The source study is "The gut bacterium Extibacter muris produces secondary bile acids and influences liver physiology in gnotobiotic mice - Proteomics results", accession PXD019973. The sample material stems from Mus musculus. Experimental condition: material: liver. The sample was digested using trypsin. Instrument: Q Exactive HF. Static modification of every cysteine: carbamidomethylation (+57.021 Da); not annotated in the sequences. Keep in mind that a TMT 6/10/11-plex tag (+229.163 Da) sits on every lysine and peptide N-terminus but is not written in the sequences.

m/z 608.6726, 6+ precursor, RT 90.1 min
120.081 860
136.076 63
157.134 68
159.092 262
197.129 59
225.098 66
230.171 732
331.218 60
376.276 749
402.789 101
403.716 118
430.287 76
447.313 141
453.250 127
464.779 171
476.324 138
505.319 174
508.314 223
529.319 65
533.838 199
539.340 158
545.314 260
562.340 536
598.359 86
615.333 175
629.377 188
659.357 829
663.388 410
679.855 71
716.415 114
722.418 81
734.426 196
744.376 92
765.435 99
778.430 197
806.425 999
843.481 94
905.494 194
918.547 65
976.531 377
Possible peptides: {"AVEEKIEWLESHQDADIEDFKAK": "strong"}
Modifications: only the fixed ones | Monoisotopic mass: 3645.9702 Da | Precursor mass error: +6.0 ppm | Intensity explained: 41% | From protein: Endoplasmic reticulum chaperone BiP (Hspa5, P20029) | Precursor neutral mass: 3645.992 Da | Order not shown by the fragments: A1-E3, E4-K5, I6-E7, L9-E10, S11-I17
Fragment ions: 120.08 (imm F), 376.28 (y1+), 230.17 (whole tag), 159.09 (imm W), 508.31 (b5++), 533.84 (y5++), 629.38 (b7++), 447.31 (y2+), 476.32 (y4++), 402.79 (y3++), 843.48 (b10++), 598.36 (y6++), 722.42 (b8++), 430.29 (y2-NH3+), 529.32 (b3+)